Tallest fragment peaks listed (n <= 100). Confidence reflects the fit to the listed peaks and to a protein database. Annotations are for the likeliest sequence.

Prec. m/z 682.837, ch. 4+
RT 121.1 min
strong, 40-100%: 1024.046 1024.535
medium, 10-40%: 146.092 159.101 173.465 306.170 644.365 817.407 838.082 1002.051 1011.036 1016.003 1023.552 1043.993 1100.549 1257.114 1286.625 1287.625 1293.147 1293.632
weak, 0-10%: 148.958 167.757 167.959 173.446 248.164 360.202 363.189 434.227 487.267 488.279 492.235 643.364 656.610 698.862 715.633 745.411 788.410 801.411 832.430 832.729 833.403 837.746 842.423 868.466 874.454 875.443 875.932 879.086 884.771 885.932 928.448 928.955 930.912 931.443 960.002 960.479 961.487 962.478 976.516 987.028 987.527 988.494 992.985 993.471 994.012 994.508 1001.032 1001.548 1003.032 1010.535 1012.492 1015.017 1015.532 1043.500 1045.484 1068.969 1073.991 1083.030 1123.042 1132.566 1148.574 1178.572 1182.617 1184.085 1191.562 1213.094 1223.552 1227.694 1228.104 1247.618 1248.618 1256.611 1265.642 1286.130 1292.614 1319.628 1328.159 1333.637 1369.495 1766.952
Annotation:
644.365	z6
1043.993	z20(2+)
146.092	c1
1286.625	c24(2+) M+1
159.101	z1
306.170	z2
928.955	c17(2+) M+1
1043.500	c19(2+)
745.411	z7
928.448	c17(2+)
874.454	z8
961.487	z9
434.227	z4
698.862	c12(2+)
1286.130	c24(2+)
487.267	c4
643.364	c5
1148.574	c21(2+)
363.189	z3
1333.637	z13
1184.085	c22(2+)
Rank 1: QFPPREVHGISMMPGSSETLPAGFR
Estimated confidence: 0.99
Mods: none | Formula: C120H186N34O35S2 | Share of listed intensity explained: 18% | Bond coverage: 12 of 24 | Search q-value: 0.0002 | Protein match: Liprin-alpha-2 (Ppfia2, Q8BSS9) | Position in protein: 1200-1224 | Organism: Mus musculus | Order not fixed by the main ion series: F2-P4, E6-M12, M13-S16, L20-P21

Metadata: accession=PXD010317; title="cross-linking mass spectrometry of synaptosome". Derived from Mus musculus. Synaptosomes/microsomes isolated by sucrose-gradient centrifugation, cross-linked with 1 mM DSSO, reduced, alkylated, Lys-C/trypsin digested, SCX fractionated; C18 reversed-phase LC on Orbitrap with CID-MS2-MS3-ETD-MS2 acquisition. The sample: run type: fraction series; strain: C57BL/6; material: hippocampus; extract: synaptosome fraction; treatment: DSSO cross-linking; fraction: SCX fraction 19. Proteolysis: trypsin. The instrument was LTQ Orbitrap Elite, and the fragmentation method was ETD.